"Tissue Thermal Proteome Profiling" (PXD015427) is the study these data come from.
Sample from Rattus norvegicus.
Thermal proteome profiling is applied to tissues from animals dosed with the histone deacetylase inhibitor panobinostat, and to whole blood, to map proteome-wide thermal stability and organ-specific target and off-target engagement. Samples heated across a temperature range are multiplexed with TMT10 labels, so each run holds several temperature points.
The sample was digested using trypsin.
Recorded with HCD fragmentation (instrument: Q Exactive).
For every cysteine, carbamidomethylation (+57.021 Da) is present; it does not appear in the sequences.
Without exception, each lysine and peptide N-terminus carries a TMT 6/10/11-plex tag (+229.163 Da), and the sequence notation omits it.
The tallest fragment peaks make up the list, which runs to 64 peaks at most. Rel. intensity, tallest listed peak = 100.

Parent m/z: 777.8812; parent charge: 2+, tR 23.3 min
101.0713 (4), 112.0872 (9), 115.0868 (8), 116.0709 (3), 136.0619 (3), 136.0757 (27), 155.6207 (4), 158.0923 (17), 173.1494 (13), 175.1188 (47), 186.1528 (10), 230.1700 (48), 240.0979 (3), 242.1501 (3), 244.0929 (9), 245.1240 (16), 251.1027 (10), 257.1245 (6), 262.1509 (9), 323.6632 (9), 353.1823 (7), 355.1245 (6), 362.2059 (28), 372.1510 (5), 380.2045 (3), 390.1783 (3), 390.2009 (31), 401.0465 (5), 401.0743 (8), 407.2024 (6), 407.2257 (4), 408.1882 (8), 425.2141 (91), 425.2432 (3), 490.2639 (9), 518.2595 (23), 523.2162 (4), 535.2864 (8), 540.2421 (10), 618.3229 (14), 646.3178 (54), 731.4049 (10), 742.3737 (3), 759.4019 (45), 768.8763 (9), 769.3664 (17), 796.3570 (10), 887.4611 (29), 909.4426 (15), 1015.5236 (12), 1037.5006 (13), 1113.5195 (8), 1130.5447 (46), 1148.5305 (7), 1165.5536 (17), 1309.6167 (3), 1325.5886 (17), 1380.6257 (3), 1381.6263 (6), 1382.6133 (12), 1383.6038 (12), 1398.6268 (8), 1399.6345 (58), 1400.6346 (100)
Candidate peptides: {"CQQLQQDYSR": "99%"}
Precursor mass error: +1.2 ppm; Explained intensity: 69%; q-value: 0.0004; Species: Rattus norvegicus; Precursor neutral mass: 1553.748 Da; Order taken from the database: none
Peak identities:
immonium Q: 101.0713
immonium R-NH3: 112.0872
immonium Y: 136.0757
y(1)-NH3: 158.0923
y(1): 175.1188
tag ion: 230.1700
internal-QL: 242.1501
internal-QD: 244.0929
y(2)-NH3: 245.1240
internal-YS: 251.1027
internal-QQ: 257.1245
y(2): 262.1509
a(1): 362.2059
internal-QQD: 372.1510
b(1): 390.2009
y(3)-H2O: 407.2024
y(3)-NH3: 408.1882
y(3): 425.2141
a(2): 490.2639
b(2): 518.2595
y(4)-NH3: 523.2162
y(4): 540.2421
a(3): 618.3229
b(3): 646.3178
a(4): 731.4049
b(4)-NH3: 742.3737
b(4): 759.4019
parent-H2O++: 768.8763
parent-NH3++: 769.3664
y(6): 796.3570
b(5): 887.4611
y(7): 909.4426
b(6): 1015.5236
y(8): 1037.5006
b(7)-NH3: 1113.5195
b(7): 1130.5447
y(9)-NH3: 1148.5305
y(9): 1165.5536